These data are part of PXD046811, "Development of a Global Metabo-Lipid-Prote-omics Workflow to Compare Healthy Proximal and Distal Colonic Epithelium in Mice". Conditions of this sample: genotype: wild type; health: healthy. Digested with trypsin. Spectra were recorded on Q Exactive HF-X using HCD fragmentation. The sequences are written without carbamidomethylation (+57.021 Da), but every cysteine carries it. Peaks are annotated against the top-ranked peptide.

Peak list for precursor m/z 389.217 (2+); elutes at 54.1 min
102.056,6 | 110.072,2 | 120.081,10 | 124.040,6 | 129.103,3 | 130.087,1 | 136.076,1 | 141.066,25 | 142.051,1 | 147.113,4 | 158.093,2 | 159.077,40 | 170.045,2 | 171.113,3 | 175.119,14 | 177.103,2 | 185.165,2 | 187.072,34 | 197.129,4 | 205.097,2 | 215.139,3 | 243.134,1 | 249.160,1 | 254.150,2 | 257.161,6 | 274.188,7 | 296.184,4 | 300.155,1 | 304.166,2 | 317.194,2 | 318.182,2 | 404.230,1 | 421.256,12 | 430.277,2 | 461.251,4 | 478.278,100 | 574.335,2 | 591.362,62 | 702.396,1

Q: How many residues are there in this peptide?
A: Peptide length = 7 residues.

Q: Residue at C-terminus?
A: The residue is arginine (R).

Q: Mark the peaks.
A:
m/z 175.119: y1
m/z 274.188: y2
m/z 421.256: y3
m/z 478.278: y4
m/z 591.362: y5
m/z 296.184: y5++
m/z 187.072: b2
m/z 300.155: b3
m/z 158.093: y1-NH3
m/z 257.161: y2-NH3
m/z 404.230: y3-NH3
m/z 461.251: y4-NH3
m/z 574.335: y5-NH3
m/z 702.396: y6-H2O
m/z 159.077: a2
m/z 171.113: internal IG
m/z 177.103: internal GF-CO
m/z 205.097: internal GF
m/z 215.139: internal EI-CO
m/z 243.134: internal EI
m/z 304.166: internal GFV
m/z 318.182: internal IGF
m/z 102.056: imm(E)
m/z 120.081: imm(F)

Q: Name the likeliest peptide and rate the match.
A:
#1 GEIGFVR | 99%

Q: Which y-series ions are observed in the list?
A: y1, y2, y3, y4 and y5.

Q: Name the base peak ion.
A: The signal at m/z 478.278 corresponds to y4, namely the last 4 residues (GFVR), charge 1+.

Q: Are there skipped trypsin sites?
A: No site was missed.